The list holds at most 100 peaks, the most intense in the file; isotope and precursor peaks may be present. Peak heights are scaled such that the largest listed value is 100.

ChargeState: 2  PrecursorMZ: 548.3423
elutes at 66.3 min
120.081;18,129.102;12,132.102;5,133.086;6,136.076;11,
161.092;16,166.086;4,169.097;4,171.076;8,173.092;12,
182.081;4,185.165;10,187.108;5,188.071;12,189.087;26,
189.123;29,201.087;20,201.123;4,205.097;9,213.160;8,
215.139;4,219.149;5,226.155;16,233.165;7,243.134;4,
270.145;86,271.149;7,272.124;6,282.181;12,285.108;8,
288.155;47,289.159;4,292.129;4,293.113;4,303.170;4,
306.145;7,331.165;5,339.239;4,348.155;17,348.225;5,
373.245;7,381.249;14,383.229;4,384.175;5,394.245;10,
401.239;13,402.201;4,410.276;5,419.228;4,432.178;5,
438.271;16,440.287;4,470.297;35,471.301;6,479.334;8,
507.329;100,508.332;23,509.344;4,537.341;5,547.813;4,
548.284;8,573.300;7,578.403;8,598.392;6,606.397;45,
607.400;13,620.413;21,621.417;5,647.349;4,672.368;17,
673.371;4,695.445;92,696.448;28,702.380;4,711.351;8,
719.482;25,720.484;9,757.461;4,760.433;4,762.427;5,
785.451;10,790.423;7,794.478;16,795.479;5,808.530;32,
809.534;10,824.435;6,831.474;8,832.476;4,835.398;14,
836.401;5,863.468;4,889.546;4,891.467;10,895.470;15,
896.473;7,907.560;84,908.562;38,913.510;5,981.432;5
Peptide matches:
1. TSVLPKPALVA (prob. 0.99)
Formula: C51H90N12O14; Share of listed intensity explained: 64%; Bonds covered: 8 of 10; From protein: Carbamoyl-phosphate synthase [ammonia], mitochondrial (CPS1, P31327); Residues: 407-417; Protein's organism: Homo sapiens; Observed mass: 1094.670 Da; Residues whose order the peaks leave open: T1-S2, V10-A11
Marked peaks: y2 at 189.123, y4 at 373.245, y5 at 470.297, y6 at 598.392, y7 at 695.445, y7++ at 348.225, y8 at 808.530, b2 at 189.087, b3 at 288.155, b4 at 401.239, b8 at 794.478, b9 at 907.560, b2-H2O at 171.076, b3-H2O at 270.145, b4-H2O at 383.229, b9-H2O at 889.546, a2 at 161.092, internal-PA at 169.097, internal-VL-CO at 185.165, internal-SV at 187.108, internal-VL at 213.160, internal-PK at 226.155, internal-PAL at 282.181, internal-LPK at 339.239, internal-PALV at 381.249, internal-PKPA at 394.245, internal-KPAL at 410.276, internal-PKPAL at 507.329, internal-PKPALV at 606.397, b3-H2O isotope at 271.149, b3 isotope at 289.159, y5 isotope at 471.301, internal-PKPAL isotope at 508.332, internal-PKPALV isotope at 607.400, y7 isotope at 696.448, b8 isotope at 795.479, y8 isotope at 809.534, b9 isotope at 908.562

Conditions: Organism(s): Homo sapiens. Sample conditions: extract: HLA-I bound peptides (immunoprecipitation). No protease digestion was performed before the peptides were measured. Fragmentation: HCD; instrument: Orbitrap Fusion Lumos.